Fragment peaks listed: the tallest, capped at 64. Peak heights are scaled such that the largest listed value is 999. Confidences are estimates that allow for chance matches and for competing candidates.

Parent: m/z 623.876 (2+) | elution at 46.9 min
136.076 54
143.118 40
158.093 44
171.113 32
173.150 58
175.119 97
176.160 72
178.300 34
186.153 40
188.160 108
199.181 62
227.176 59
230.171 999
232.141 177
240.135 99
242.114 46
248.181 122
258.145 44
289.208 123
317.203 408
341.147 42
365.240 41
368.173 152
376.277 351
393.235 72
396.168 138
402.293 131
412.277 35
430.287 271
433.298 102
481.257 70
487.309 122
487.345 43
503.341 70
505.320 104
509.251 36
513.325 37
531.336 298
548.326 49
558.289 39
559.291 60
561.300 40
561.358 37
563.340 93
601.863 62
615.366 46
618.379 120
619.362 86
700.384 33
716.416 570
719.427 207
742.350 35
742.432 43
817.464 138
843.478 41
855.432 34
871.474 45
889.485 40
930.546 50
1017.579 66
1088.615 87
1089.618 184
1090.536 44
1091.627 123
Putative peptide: [TMT6plex]-SITPNEK[TMT6plex]
ID confidence: confident, 99%
Modifications: a TMT 6/10/11-plex tag on the N-terminus and a TMT 6/10/11-plex tag on K7
Theoretical neutral mass: 1245.7334 Da
Intensity explained: 56%
Cleavages seen: 6 of 6
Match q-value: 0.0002
Source protein: Calcium uptake protein 1, mitochondrial (Micu1, Q8VCX5)
Assigned peaks:
y1 +K[TMT6plex]: 376.28
y2 +E: 505.32
y3 +N: 619.36
y4 +P: 716.42
y5 +T: 817.46
y6 +I: 930.55
b1 +[TMT6plex]-S: 317.20
b2 +I: 430.29
b3 +T: 531.34
b5 +PN: 742.43
b6 +E: 871.47
y2-H2O: 487.31
b2-H2O: 412.28
b3-H2O: 513.33
a1: 289.21
a2: 402.29
a3: 503.34
a6: 843.48
parent-NH3++: 615.37
internal PNE: 341.15
whole tag: 230.17

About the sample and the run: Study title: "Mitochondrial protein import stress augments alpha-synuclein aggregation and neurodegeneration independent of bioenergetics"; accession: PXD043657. The sample material stems from Mus musculus. Sample details: material: spinal cord, Triton X-100 insoluble fraction; extract: 0.5% Triton X-100 insoluble fraction. The proteins underwent trypsin digestion. MS/MS acquired on Orbitrap Fusion Lumos.